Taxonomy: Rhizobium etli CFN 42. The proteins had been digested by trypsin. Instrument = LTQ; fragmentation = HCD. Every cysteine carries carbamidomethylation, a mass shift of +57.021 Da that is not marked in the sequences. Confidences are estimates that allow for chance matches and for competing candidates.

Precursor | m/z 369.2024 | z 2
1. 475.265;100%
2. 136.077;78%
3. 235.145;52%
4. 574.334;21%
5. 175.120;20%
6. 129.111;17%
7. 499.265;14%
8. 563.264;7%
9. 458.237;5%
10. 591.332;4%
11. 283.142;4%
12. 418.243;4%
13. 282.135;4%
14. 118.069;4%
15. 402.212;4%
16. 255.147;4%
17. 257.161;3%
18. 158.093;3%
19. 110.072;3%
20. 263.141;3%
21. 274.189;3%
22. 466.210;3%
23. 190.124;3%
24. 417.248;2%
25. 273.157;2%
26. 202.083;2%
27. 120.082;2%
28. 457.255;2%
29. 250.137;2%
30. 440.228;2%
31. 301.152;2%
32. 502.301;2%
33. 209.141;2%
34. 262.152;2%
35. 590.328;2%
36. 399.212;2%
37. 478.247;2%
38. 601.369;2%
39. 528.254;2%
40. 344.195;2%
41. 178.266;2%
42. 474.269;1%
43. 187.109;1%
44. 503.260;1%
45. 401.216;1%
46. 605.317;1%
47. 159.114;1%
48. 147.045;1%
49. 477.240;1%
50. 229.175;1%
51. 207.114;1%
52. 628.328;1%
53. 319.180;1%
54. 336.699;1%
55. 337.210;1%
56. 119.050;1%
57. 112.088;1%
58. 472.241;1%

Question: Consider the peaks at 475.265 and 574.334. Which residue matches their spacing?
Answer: The observed gap, 99.069, agrees with the residue mass of valine (V), 99.068.

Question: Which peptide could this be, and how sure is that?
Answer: YVGGSVR, confident

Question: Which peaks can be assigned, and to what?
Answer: Imm-R-17 at 112.09, Imm-Y at 136.08, y1-17 at 158.09, int(SV-28) at 159.11, y1 at 175.12, int(SV) at 187.11, int(GGS) at 202.08, a2 at 235.15, y2-17 at 257.16, b2 at 263.14, y2 at 274.19, int(VGGS) at 301.15, y3-17 at 344.20, y4-17 at 401.22, y4 at 418.24, y5-18 at 457.26, y5-17 at 458.24, y5 at 475.27, y6 at 574.33

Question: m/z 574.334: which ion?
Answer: Identity of m/z 574.334: y6 - the last 6 residues (VGGSVR), charge 1+.

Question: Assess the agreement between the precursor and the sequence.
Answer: theoretical_mz=369.2007; error=+4.7 ppm.